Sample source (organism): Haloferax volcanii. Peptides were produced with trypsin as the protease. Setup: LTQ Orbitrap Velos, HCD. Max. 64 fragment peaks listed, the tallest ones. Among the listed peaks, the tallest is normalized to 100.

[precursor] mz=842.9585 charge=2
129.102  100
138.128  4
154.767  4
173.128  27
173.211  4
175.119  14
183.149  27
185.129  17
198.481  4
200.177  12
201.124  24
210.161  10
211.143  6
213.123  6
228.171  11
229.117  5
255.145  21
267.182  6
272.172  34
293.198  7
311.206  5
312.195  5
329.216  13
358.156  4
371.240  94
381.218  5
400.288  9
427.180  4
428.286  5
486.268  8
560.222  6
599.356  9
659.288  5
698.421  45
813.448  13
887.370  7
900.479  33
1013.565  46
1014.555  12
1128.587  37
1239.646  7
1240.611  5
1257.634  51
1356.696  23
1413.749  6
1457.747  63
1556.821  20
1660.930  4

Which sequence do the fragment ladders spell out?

The precursor is at m/z 842.9585, its charge is 2+, and its neutral mass is 1683.902 Da.

y-ion ladder, read starting at the C-terminus, from H2O plus a proton (19.018):
y1 175.119: +156.101 = R
y2 272.172: +97.053 = P
y3 371.240: +99.068 = V
y4 486.268: +115.028 = D
y5 599.356: +113.088 = L/I
y6 698.421: +99.065 = V
y7 813.448: +115.027 = D
y8 900.479: +87.031 = S
y9 1013.565: +113.086 = L/I
y10 1128.587: +115.022 = D
y11 1257.634: +129.047 = E
y12 1356.696: +99.062 = V
y13 1457.747: +101.051 = T
y14 1556.821: +99.074 = V
Subtracting the last y ion from MH+: 128.09 = K

Beginning at a proton (1.007), read the b ions from the N-terminus:
b2 228.171: +227.164 = perhaps K + V (order unknown)
b3 329.216: +101.045 = T
b4 428.286: +99.070 = V
b 1413.749: +985.463 = a gap of unknown composition
Last b ion to whole peptide (MH+, less water): 253.15 = perhaps P + R (order unknown)

The peptide comes out as KVTVEDLSDVLDVPR, calculated mass 1683.904 Da. These steps cannot tell L from I.

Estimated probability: 99%
Annotation:
m/z 175.119: y1
m/z 272.172: y2
m/z 371.240: y3
m/z 486.268: y4
m/z 599.356: y5
m/z 698.421: y6
m/z 813.448: y7
m/z 900.479: y8
m/z 1013.565: y9
m/z 1128.587: y10
m/z 1257.634: y11
m/z 1356.696: y12
m/z 1457.747: y13
m/z 1556.821: y14
m/z 228.171: b2
m/z 329.216: b3
m/z 428.286: b4
m/z 1413.749: b13
m/z 255.145: y2-NH3
m/z 1240.611: y11-NH3
m/z 210.161: b2-H2O
m/z 211.143: b2-NH3
m/z 311.206: b3-H2O
m/z 312.195: b3-NH3
m/z 200.177: a2
m/z 173.128: internal-VT-CO
m/z 201.124: internal-VT
m/z 229.117: internal-VE